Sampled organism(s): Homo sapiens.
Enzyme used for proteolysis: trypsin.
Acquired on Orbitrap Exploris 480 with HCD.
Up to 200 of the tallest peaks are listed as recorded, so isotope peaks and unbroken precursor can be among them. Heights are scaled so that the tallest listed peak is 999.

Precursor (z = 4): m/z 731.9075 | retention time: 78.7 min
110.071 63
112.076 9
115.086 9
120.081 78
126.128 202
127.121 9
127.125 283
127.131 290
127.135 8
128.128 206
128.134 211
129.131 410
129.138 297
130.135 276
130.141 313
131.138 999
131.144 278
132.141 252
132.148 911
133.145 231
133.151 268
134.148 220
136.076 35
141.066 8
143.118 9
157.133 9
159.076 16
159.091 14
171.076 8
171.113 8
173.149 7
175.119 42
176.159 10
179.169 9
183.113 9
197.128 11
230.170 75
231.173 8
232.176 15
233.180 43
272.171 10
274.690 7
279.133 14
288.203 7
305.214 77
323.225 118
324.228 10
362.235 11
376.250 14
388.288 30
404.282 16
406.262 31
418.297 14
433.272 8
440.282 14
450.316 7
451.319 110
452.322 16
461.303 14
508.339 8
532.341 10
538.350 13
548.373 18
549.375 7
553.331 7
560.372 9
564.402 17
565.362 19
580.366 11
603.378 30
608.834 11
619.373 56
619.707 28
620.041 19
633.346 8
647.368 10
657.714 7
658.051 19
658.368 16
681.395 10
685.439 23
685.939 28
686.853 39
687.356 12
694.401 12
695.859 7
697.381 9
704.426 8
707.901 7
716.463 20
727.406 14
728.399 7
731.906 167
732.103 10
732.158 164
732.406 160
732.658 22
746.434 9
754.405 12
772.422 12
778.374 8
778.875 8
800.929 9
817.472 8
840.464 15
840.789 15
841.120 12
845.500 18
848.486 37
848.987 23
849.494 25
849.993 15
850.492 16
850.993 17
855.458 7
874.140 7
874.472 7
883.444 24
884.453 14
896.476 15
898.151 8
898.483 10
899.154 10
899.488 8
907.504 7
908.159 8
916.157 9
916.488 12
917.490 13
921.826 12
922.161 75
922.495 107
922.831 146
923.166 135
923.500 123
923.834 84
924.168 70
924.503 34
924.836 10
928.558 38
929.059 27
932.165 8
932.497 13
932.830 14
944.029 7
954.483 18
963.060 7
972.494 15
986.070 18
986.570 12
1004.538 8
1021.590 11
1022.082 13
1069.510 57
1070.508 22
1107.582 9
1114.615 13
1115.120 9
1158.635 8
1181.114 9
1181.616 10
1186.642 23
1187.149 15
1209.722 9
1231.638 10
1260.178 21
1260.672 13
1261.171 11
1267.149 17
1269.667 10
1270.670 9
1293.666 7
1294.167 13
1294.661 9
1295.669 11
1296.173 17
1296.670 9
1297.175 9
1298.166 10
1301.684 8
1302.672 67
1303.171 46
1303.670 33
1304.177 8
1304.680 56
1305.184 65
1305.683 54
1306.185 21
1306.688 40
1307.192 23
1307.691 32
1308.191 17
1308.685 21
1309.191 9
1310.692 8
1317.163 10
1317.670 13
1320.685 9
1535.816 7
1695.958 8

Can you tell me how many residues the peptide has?
It has 18 residues.

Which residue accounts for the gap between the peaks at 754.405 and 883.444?
The match is glutamate (E): gap 129.039, residue mass 129.043.

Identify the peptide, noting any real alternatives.
1. (+304.21)-TFGSGEADC(+57.02)GLRPLFEK(+304.21)K(+304.21), secure, 99%

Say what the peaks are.
131.138 [reporter] | 132.148 [reporter] | 129.131 [reporter] | 130.141 [reporter] | 129.138 [reporter] | 127.131 [reporter] | 127.125 [reporter] | 131.144 [reporter] | 130.135 [reporter] | 133.151 [reporter] | 132.141 [reporter] | 133.145 [reporter] | 134.148 [reporter] | 128.134 [reporter] | 128.128 [reporter] | 126.128 [reporter] | 731.906 [precursor^4] | 732.158 [precursor^4 13C] | 732.406 [precursor^4 13C2] | 451.319 [y1] | 120.081 [Imm-F] | 305.214 [intact tag] | 1069.510 [b8] | 619.373 [y10^3] | 928.558 [y10^2] | 406.262 [b1] | 619.707 [y10^3 13C] | 685.939 [y6^2 13C] | 929.059 [y10^2 13C] | 883.444 [b6] | 1186.642 [y16^2] | 685.439 [y6^2] | 1070.508 [b8 13C] | 732.658 [precursor^4 13C3] | 1260.178 [y17^2] | 620.041 [y10^3 13C2] | 986.070 [y11^2] | 954.483 [b7] | 452.322 [y1 13C] | 840.464 [y17^3] | 1187.149 [y16^2 13C] | 884.453 [b6 13C] | 727.406 [precursor-H2O^4] | 1260.672 [y17^2 13C] | 1114.615 [y14^2] | 1022.082 [y12^2 13C] | 772.422 [y15^3] | 986.570 [y11^2 13C] | 754.405 [b5] | 1021.590 [y12^2] | 580.366 [y4^2] | 1261.171 [y17^2 13C2] | 681.395 [y12^3] | 697.381 [b4] | 127.121 [reporter] | 1115.120 [y14^2 13C] | 778.374 [b12^2] | 778.875 [b12^2 13C] | 127.135 [reporter] | 657.714 [y11^3] | 553.331 [b2]